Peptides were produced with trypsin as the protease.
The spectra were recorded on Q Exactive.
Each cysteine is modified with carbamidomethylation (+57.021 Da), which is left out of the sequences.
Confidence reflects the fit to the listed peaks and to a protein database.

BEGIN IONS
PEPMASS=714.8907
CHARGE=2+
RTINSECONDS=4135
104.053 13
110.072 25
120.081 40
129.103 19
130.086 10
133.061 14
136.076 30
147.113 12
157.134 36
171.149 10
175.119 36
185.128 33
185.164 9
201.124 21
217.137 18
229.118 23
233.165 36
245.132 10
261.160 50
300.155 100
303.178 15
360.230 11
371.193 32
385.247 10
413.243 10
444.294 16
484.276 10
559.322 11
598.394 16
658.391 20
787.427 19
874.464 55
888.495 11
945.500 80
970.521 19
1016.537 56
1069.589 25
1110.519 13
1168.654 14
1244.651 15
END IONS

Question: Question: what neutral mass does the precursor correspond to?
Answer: Mass (neutral) 1427.767 Da, computed as (m/z − 1.00728) × 2.

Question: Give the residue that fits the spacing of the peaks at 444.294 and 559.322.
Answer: They sit 115.028 apart, and that matches aspartate (D) (residue mass 115.027).

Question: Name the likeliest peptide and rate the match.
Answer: {"ALDLAASEVDAVVR": "99%"}

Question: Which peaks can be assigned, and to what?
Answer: a2+ at 157.134, y1+ at 175.119, b2+ at 185.128, internal LD-CO at 201.124, internal LD at 229.118, b3+ at 300.155, internal DLAA at 371.193, a4+ at 385.247, b4+ at 413.243, y4+ at 444.294, b5+ at 484.276, y5+ at 559.322, y6+ at 658.391, y7+ at 787.427, y8+ at 874.464, y9+ at 945.500, y10+ at 1016.537, y12+ at 1244.651
Likely also present: IFVVEDQPQLLK (2+, m/z 714.91): y1+ at 147.113, b2+ at 261.160, b3+ at 360.230, y5+ at 598.394, y8+ at 970.521, y9+ at 1069.589, y10+ at 1168.654